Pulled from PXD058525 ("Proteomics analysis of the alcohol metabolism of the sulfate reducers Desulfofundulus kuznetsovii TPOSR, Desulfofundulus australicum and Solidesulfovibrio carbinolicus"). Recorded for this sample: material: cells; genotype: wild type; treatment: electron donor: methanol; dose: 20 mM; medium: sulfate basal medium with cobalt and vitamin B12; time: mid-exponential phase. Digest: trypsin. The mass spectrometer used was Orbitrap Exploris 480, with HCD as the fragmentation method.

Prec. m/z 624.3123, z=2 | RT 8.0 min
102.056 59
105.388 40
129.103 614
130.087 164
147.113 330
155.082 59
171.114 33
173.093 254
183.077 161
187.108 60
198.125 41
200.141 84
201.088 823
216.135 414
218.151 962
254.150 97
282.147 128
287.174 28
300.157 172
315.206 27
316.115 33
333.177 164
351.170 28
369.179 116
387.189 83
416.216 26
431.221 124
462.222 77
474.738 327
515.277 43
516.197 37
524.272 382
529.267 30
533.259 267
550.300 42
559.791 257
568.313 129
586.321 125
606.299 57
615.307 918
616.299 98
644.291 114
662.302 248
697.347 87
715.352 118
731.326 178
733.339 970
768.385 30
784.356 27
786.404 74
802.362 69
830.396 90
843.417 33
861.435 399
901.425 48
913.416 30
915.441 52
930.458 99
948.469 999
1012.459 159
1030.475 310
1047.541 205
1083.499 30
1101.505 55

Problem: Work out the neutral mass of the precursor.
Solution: 1246.610 Da, from (m/z − 1.00728) × 2.

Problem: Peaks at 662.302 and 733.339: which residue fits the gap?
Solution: The difference is 71.037, which corresponds to alanine (A), residue mass 71.037.

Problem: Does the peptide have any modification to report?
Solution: Negative.

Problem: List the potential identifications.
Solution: EAVSKAEAEDAK (prob. 0.99)

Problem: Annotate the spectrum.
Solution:
- 102.06: a1
- 129.10: y1-H2O
- 130.09: y1-NH3
- 147.11: y1
- 171.11: AV internal
- 173.09: a2
- 183.08: b2-H2O
- 187.11: VS internal
- 198.13: SK-H2O internal
- 200.14: y2-H2O
- 201.09: b2
- 216.14: SK internal
- 218.15: y2
- 282.15: b3-H2O
- 287.17: SKA internal
- 300.16: b3
- 315.21: VSK internal
- 316.12: AED internal
- 333.18: y3
- 369.18: b4-H2O
- 387.19: b4
- 416.22: SKAE internal
- 431.22: y8^2
- 462.22: y4
- 474.74: y9^2
- 524.27: y10^2
- 533.26: y5
- 559.79: y11^2
- 568.31: b6-H2O
- 586.32: b6
- 615.31: parent-H2O^2
- 644.29: y6-H2O
- 662.30: y6
- 733.34: y7
- 768.39: b8-H2O
- 786.40: b8
- 843.42: y8-H2O
- 861.44: y8
- 915.44: b9
- 930.46: y9-H2O
- 948.47: y9
- 1012.46: b10-H2O
- 1030.48: b10
- 1047.54: y10
- 1083.50: b11-H2O
- 1101.51: b11

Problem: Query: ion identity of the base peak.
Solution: m/z 948.469 is labelled y9, which refers to the last 9 residues (SKAEAEDAK), charge 1+.

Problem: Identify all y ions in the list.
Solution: y1, y2, y3, y4, y5, y6, y7, y8, y9, y10 and y11.